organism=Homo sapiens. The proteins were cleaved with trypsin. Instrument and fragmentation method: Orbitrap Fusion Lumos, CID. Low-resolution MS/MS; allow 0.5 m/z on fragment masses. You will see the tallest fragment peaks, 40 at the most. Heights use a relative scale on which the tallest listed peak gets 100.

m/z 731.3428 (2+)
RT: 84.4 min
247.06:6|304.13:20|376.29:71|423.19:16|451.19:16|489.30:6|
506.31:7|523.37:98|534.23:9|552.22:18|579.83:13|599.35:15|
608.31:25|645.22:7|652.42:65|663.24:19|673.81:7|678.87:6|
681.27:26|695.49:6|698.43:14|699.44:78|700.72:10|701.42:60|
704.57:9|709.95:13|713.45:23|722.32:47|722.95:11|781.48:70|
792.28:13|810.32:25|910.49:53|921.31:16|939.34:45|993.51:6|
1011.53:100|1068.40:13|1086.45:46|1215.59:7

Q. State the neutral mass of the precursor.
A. From (m/z − 1.00728) × 2 we get 1460.671 Da.

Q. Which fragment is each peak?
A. 376.29: y1 +K[TMT6plex], 523.37: y2 +F, 652.42: y3 +E, 781.48: y4 +E, 910.49: y5 +E, 1011.53: y6 +T, 579.83: y7^2+ +F, 1215.59: y8 +G, 608.31: y8^2+, 673.81: y9^2+ +M, 247.06: b2 +DM, 304.13: b3 +G, 451.19: b4 +F, 552.22: b5 +T, 681.27: b6 +E, 810.32: b7 +E, 939.34: b8 +E, 1086.45: b9 +F, 993.51: y6-18, 599.35: y8-18^2+, 534.23: b5-18, 663.24: b6-18, 792.28: b7-18, 921.31: b8-18, 1068.40: b9-18, 423.19: a4, 722.32: parent-18^2+

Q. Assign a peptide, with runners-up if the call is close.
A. DMGFTEEEFK[TMT6plex] (very high, 99%)